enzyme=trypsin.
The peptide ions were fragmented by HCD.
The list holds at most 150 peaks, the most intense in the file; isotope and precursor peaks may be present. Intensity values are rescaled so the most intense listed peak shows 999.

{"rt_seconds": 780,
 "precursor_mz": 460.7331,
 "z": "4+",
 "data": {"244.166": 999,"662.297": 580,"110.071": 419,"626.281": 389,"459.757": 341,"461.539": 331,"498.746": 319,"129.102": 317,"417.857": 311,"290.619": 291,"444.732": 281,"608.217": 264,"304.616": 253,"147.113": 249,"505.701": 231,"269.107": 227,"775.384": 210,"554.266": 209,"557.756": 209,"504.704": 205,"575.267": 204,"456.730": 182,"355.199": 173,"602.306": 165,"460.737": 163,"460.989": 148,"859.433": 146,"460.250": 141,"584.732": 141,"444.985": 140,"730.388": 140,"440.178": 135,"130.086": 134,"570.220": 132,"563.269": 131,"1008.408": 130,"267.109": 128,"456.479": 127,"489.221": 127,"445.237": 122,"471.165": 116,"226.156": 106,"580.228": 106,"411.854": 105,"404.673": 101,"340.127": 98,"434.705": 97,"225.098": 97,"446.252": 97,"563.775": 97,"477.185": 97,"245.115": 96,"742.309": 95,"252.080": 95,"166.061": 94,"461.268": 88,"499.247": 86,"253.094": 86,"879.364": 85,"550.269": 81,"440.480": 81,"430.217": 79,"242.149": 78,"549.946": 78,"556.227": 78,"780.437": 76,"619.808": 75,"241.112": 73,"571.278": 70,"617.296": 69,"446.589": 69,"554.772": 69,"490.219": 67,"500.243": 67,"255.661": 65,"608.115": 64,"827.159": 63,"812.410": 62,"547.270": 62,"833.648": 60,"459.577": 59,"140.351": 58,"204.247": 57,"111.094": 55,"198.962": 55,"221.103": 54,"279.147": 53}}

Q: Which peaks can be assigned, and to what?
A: y1 +K at 147.11, y7 at 730.39, y8 +E at 859.43, y8 2+ at 430.22, y9 2+ +H at 498.75, y10 2+ +E at 563.27, y11 2+ +I at 619.81, y13 3+ +M[+15.9949]I at 500.24, b4 at 489.22, b4 2+ at 245.12, b5 +I at 602.31, y1-H2O at 129.10, y1-NH3 at 130.09, y10-H2O 2+ at 554.27, b7-CH4SO at 780.44, b10-H2O 2+ at 575.27, parent-CH4SO 4+ at 444.73, parent-NH3 4+ at 456.48, Imm-H at 110.07, parent-CH4SO 4+ 13C at 444.99, parent-CH4SO 4+ 13C2 at 445.24, parent-NH3 4+ 13C at 456.73, y9 2+ 13C at 499.25, y10-H2O 2+ 13C at 554.77, y10 2+ 13C at 563.78

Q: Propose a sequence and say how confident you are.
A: QRGM[+15.9949]IIEHEGDRPASK
How sure: 0.99

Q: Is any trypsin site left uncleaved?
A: 1 altogether: after R2.

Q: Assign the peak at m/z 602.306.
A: Ion b5 is the peak at m/z 602.306: the first 5 residues (QRGMI), charge 1+.